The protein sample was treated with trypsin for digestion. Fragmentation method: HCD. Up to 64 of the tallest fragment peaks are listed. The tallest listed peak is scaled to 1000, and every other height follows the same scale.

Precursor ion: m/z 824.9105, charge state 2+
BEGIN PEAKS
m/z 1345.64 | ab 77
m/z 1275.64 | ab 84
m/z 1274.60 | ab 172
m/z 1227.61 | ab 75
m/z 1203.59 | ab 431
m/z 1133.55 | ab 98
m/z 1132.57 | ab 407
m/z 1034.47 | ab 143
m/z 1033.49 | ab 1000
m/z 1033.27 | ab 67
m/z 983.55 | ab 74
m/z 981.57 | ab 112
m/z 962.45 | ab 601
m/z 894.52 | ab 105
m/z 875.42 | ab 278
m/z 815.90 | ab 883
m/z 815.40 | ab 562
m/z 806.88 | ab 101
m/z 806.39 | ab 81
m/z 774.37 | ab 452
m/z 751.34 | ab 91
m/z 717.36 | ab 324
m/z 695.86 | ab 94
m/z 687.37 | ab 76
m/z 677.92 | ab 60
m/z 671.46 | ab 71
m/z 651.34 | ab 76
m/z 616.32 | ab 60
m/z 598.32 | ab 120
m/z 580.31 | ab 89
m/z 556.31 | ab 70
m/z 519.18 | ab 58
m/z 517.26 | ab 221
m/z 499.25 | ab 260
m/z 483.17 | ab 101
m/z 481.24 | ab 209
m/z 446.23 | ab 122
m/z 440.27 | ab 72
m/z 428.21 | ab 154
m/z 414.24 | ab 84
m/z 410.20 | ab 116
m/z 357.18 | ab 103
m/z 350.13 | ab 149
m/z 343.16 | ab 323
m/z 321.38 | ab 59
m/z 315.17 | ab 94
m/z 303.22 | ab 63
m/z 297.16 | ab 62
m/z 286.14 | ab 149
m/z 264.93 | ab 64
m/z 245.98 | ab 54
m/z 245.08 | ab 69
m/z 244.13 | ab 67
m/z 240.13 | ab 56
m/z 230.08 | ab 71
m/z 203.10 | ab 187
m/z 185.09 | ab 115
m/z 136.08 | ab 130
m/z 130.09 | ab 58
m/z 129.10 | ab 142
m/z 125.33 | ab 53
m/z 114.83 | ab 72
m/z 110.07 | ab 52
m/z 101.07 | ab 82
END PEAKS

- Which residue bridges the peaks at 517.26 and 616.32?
  Peak-to-peak difference 99.06; matches valine (V), residue mass 99.07.

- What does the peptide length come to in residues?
  18 residues long.

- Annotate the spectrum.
  717.36: y7, 774.37: y8 +G, 875.42: y9 +T, 962.45: y10 +S, 1033.49: y11 +A, 1132.57: y12 +V, 203.10: b2 +TT, 446.23: b5 +TAA, 517.26: b6 +A, 616.32: b7 +V, 687.37: b8 +A, 1203.59: b14, 185.09: b2-H2O, 286.14: b3-H2O, 357.18: b4-H2O, 428.21: b5-H2O, 499.25: b6-H2O, 598.32: b7-H2O, 815.90: p-H2O²⁺, 244.13: internal TAA, 315.17: internal TAAA, 343.16: internal STGP

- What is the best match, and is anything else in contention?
  TTTAAAVASTGPSSRSPS (prob. 0.99)

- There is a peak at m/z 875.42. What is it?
  m/z 875.42 represents y9, namely the last 9 residues (TGPSSRSPS), charge 1+.

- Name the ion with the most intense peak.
  The peak at m/z 1033.49 belongs to y11, i.e. the last 11 residues (ASTGPSSRSPS), charge 1+.

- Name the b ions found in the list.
  b2, b5, b6, b7, b8 and b14.